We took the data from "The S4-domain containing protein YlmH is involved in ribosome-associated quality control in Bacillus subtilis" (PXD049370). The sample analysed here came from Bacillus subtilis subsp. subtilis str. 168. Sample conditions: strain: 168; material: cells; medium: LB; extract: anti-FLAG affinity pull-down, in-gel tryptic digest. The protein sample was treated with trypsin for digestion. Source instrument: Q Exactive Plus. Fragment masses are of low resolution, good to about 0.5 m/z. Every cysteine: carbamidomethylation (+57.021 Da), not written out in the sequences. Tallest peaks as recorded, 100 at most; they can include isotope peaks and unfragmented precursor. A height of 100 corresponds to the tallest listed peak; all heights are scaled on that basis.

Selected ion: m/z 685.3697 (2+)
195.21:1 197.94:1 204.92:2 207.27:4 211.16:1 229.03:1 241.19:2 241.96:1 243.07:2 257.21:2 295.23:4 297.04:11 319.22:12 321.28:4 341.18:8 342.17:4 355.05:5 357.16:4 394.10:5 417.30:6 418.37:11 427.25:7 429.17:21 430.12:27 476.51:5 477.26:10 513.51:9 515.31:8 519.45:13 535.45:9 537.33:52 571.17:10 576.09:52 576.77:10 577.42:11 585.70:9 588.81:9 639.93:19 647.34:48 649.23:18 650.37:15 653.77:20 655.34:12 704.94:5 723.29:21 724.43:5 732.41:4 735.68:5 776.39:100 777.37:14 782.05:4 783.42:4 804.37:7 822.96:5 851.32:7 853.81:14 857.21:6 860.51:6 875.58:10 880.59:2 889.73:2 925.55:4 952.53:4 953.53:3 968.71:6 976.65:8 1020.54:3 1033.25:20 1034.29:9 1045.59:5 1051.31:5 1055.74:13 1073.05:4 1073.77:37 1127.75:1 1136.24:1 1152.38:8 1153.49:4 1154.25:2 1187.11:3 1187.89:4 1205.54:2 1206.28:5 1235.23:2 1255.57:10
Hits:
1. [Delta:H(2)C(2)]-VGNPTVEGATVTAK (0.85)
2. none of these (0.15)
Modified residues: an acetaldehyde adduct on the N-terminus; Calculated mass: 1368.7249 Da; Mass error: -0.0 ppm; Share of listed intensity explained: 52%; Protein: Large ribosomal subunit protein bL21 (rplU, P26908); Protein positions: 48-61; Neutral mass: 1368.725 Da
Fragment ions: 297.04 is b3, 319.22 is y3, 394.10 is b4, 418.37 is y4, 477.26 is b5-H2O, 519.45 is y5, 537.33 is y11++, 576.09 is b6-H2O, 577.42 is b6-NH3, 647.34 is y7, 723.29 is b7, 724.43 is b7 M+1, 776.39 is y8, 777.37 is y8 M+1, 851.32 is b9, 875.58 is y9, 952.53 is b10, 953.53 is b10 M+1, 976.65 is y10, 1073.77 is y11, 1152.38 is b12, 1153.49 is b12 M+1, 1205.54 is b13-H2O